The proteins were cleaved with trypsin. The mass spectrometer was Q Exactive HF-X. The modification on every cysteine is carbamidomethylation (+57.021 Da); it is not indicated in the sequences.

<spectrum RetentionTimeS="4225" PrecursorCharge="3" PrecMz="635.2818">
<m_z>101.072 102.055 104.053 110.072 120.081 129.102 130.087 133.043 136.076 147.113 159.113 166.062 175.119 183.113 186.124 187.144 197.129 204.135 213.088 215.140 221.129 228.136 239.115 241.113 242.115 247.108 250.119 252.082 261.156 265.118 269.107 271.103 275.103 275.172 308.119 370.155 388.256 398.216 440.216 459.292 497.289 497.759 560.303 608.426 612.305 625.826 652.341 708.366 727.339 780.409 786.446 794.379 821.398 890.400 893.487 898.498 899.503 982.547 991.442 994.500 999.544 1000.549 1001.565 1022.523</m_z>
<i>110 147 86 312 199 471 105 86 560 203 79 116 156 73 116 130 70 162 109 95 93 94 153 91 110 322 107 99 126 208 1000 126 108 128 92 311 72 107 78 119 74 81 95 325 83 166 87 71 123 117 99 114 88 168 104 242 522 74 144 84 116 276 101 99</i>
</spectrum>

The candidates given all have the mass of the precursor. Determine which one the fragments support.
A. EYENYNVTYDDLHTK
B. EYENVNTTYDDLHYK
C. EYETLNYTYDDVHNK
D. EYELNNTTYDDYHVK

C, namely EYETLNYTYDDVHNK. Matched b and y ions stand at 1 for A, 1 for B, 8 for C and 1 for D.

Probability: 99%
Annotation:
102.055  a1
110.072  imm H
129.102  y1-H2O
130.087  y1-NH3
136.076  imm Y
147.113  y1
261.156  y2
265.118  a2
275.103  b2-H2O
398.216  y3
497.289  y4
612.305  y5
727.339  y6
890.400  y7
991.442  y8
Another precursor seems to contribute: MHTPNLDALAGK (2+), giving y2 204.135, b2 269.107, y3 275.172, b3 370.155, y4 388.256, y5 459.292, y9 898.498, y10 999.544